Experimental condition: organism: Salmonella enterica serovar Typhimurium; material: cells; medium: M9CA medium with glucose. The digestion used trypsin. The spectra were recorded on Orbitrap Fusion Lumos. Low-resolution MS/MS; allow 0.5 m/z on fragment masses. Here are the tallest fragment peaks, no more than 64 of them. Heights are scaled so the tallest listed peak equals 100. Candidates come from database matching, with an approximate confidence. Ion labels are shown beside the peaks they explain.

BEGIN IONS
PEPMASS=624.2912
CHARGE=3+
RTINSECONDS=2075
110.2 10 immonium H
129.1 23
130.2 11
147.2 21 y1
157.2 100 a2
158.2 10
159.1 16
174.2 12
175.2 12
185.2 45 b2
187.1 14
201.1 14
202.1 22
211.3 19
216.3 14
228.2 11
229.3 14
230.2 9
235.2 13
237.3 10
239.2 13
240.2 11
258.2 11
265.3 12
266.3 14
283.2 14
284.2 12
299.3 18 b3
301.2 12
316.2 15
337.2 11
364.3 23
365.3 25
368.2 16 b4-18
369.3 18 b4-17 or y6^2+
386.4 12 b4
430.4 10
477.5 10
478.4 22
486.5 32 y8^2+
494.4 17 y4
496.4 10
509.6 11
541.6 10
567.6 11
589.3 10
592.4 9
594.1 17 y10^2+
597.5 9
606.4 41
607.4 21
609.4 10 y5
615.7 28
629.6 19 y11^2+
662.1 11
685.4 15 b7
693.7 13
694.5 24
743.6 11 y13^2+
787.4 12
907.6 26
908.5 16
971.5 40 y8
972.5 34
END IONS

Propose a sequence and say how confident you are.
ALNSVEASQPHQDAM[Oxidation]EK
Probability correct: 0.99

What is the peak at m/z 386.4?
At m/z 386.4 the ion is b4, which denotes the first 4 residues (ALNS), charge 1+.

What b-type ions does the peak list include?
b2, b3, b4 and b7.

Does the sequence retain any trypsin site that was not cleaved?
None were missed.